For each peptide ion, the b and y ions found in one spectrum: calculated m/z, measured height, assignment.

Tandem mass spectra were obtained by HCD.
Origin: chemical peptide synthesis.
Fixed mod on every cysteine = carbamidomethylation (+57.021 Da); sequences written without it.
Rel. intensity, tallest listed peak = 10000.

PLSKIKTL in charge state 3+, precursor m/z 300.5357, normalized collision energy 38
```text
132.102  9873 <y1>
211.144  10000 <b2>
233.150  3823 <y2>
270.181  3132 <b5^2>
298.176  4548 <b3>
361.245  6611 <y3>
474.329  909 <y4>
689.456  859 <y6>
```

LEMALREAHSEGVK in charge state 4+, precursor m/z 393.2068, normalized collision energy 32
```text
147.113  8086 <y1>
152.105  385 <y3^2>
243.129  2727 <y7^3>
243.134  2727 <b2>
246.181  1192 <y2>
303.203  3623 <y3>
328.672  1361 <y6^2>
364.190  1033 <y7^2>
399.551  1099 <y11^3>
432.245  1135 <y4>
443.231  2825 <y12^3>
475.238  280 <b13^3>
506.762  828 <y9^2>
519.277  6406 <y5>
526.271  645 <b9^2>
563.304  2722 <y10^2>
598.823  10000 <y11^2>
656.336  2062 <y6>
664.343  2495 <y12^2>
712.354  1824 <b13^2>
727.373  342 <y7>
856.416  325 <y8>
1051.535  248 <b9>
```

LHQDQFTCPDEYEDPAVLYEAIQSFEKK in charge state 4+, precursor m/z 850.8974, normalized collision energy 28
```text
147.113  1407 <y1>
251.150  3391 <b2>
275.208  1892 <y2>
311.651  673 <b5^2>
379.209  2495 <b3>
385.185  806 <b6^2>
404.250  861 <y3>
435.709  2656 <b7^2>
494.236  2793 <b4>
515.724  1002 <b8^2>
541.631  699 <y14^3>
551.319  646 <y4>
621.822  1044 <y10^2>
622.294  6870 <b5>
638.351  2891 <y5>
678.364  763 <y11^2>
763.417  1111 <y13^2>
766.409  4246 <y6>
769.363  7222 <b6>
791.049  5234 <y20^3>
811.943  9644 <y14^2>
844.393  1926 <y21^3>
869.457  4058 <y15^2>
870.410  6455 <b7>
879.493  3118 <y7>
933.978  4138 <y16^2>
950.531  4070 <y8>
1015.509  4390 <y17^2>
1030.441  5942 <b8>
1079.573  4043 <y9>
1080.031  2192 <y18^2>
1137.544  2167 <y19^2>
1186.071  10000 <y20^2>
1242.636  6255 <y10>
1355.721  6826 <y11>
1371.563  931 <b11>
1454.789  1218 <y12>
1525.826  579 <y13>
1622.879  3396 <y14>
1737.906  610 <y15>
```

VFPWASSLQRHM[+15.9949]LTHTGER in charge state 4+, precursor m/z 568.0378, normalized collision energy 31
```text
175.119  1323 <y1>
247.144  2607 <b2>
300.148  316 <y5^2>
462.231  1543 <y4>
486.243  358 <b12^3>
527.935  248 <y13^3>
556.946  2412 <y14^3>
557.621  692 <b14^3>
580.625  6206 <y15^3>
599.290  945 <y5>
627.312  262 <y10^2>
636.989  2307 <b16^3>
642.651  4993 <y16^3>
675.002  10000 <y17^3>
691.341  895 <y11^2>
700.337  439 <y6>
747.883  926 <y12^2>
791.399  1621 <y13^2>
834.915  3396 <y14^2>
835.927  1354 <b14^2>
870.434  6328 <y15^2>
963.474  2474 <y16^2>
```

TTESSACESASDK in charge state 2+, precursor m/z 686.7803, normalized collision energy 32
```text
147.113  2639 <y1>
203.103  5107 <b2>
349.172  2472 <y3>
636.284  2184 <y6>
796.314  5811 <y7>
867.351  3171 <y8>
954.383  3943 <y9>
1041.415  10000 <y10>
1170.458  6240 <y11>
```